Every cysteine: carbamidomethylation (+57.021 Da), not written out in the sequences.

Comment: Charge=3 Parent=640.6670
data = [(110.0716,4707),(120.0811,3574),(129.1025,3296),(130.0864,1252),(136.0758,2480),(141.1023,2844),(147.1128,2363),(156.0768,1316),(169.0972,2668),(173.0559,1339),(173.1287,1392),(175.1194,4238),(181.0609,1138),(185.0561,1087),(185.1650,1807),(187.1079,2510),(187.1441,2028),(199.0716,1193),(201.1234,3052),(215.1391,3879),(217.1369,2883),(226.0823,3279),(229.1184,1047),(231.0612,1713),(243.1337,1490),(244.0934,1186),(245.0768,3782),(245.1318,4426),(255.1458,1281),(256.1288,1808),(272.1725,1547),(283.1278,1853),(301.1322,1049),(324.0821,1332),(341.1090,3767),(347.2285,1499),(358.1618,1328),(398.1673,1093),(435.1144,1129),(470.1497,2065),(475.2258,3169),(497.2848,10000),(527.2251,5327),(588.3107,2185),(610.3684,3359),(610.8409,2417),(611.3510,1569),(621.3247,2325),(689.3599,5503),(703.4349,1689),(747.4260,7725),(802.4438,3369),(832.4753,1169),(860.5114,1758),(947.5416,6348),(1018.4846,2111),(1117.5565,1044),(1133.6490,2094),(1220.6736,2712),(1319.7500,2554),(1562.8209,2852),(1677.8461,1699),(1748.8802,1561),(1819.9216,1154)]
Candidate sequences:
1. ENDELVSSVSLHLPQPR [0.99]
PTMs: none
Elemental formula: C82H134N24O29
Precursor mass error: +2.2 ppm
From protein: SFRICE_003480 (LOC118275343, A0A2H1V315)
Order not shown by the fragments: E1-N2, D3-L5, S8-V9, P14-Q15
Peak identities: immonium H 110.07; y1 175.12; b2-H2O 226.08; b2 244.09; y2-NH3 255.15; y2 272.17; b3-H2O 341.11; internal-DEL 358.16; b4-H2O 470.15; y4 497.28; y5 610.37; y11++ 610.84; y6 747.43; y7 860.51; y8 947.54; y10 1133.65; y11 1220.67; y12 1319.75

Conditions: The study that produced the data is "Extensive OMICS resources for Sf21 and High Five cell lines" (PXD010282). The study covers Spodoptera frugiperda and Trichoplusia ni. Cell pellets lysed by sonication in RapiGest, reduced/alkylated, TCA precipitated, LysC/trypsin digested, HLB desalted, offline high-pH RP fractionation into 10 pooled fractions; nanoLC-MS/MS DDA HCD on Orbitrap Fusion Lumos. Protease used: trypsin. The peak lists were processed by MaxQuant, which moves fragments of known charge to their 1+ m/z.